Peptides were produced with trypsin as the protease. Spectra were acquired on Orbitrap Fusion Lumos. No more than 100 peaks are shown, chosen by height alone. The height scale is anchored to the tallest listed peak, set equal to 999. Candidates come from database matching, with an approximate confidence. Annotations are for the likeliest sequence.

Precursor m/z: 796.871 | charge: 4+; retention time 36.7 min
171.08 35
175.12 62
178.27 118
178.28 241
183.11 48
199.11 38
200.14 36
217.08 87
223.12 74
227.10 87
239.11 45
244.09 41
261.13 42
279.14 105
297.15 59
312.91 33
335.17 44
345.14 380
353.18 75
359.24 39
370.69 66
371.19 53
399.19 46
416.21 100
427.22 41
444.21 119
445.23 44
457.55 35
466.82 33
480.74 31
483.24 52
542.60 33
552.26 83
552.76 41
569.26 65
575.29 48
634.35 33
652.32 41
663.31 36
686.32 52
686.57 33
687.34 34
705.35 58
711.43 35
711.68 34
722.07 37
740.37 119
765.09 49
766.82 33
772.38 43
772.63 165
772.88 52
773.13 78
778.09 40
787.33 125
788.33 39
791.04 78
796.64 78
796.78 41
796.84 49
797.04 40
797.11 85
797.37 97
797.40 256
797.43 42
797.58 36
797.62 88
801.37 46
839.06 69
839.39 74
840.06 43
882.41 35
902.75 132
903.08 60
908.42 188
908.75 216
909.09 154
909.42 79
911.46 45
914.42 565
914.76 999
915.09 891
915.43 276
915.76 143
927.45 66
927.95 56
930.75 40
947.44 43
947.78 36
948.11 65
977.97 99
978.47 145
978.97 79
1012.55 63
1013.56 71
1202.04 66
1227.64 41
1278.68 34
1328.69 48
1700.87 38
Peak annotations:
175.12: y1
217.08: b2
345.14: b3
359.24: y3
416.21: a4
444.21: b4
569.26: int(PEIND)
652.32: y17+++
787.33: int(PEINDW[Dioxidation])
788.33: int(PEINDW[Dioxidation]) isotope
801.37: y20+++
839.06: y21+++
839.39: y21+++ isotope
914.42: y23+++
914.76: y23+++ isotope
915.09: y23+++ 2nd isotope
915.43: y23+++ 3rd isotope
927.45: y16++
927.95: y16++ isotope
947.44: y24+++
947.78: y24+++ isotope
948.11: y24+++ 2nd isotope
977.97: y17++
978.47: y17++ isotope
978.97: y17++ 2nd isotope
1012.55: y9
1013.56: y9 isotope
1227.64: y11
1328.69: y12
Candidates:
  TDQVPEINDW[Dioxidation]THC[Carbamidomethyl]VETSQSQSHTLAIR (confidence 35%)
Measured neutral mass: 3183.455 Da